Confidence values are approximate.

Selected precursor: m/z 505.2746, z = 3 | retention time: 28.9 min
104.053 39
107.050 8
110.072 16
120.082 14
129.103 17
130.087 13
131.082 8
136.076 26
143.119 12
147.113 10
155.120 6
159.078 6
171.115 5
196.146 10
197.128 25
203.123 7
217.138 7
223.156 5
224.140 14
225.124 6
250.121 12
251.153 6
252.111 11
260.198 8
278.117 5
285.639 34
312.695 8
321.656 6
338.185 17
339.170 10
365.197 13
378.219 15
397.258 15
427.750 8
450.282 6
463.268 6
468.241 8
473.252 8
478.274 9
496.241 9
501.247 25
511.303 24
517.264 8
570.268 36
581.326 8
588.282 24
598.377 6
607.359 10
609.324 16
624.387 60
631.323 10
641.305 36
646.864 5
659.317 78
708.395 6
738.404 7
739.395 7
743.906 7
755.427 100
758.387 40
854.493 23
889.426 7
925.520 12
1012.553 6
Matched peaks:
mz,ion
104.053,imm(M)
110.072,imm(H)
129.103,y1-H2O
130.087,y1-NH3
131.082,internal-SA-CO
136.076,imm(Y)
143.119,internal-AV-CO
147.113,y1
159.078,internal-SA
171.115,internal-AV
197.128,a2
223.156,internal-HL-CO
225.124,b2
250.121,internal-NY-CO
251.153,internal-HL
252.111,internal-NH
260.198,y2
278.117,internal-NY
312.695,y5++
339.170,b3
365.197,internal-LNH
378.219,y6++
397.258,y3
427.750,y7++
463.268,y8++
511.303,y4
607.359,y5-NH3
624.387,y5
738.404,y6-NH3
755.427,y6
854.493,y7
925.520,y8
1012.553,y9
Top candidate: (-17.03)-QLNYSAVMLNHLK
Probability: 90%
Formula: C68H108N18O19S
Precursor mass error: +17.2 ppm
Cleavages seen: 11 of 12
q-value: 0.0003
Protein: 3-octaprenyl-4-hydroxybenzoate carboxy-lyase (C3Y92_05150, A0A4P6HHQ7)
Position in protein: 348-360

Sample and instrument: Recorded for this sample: material: cells; genotype: wild type; treatment: electron donor: methanol; dose: 20 mM; medium: sulfate basal medium with cobalt and vitamin B12; time: mid-exponential phase. Proteins were digested with trypsin. The peptide ions were fragmented by HCD; the mass spectrometer was Orbitrap Exploris 480.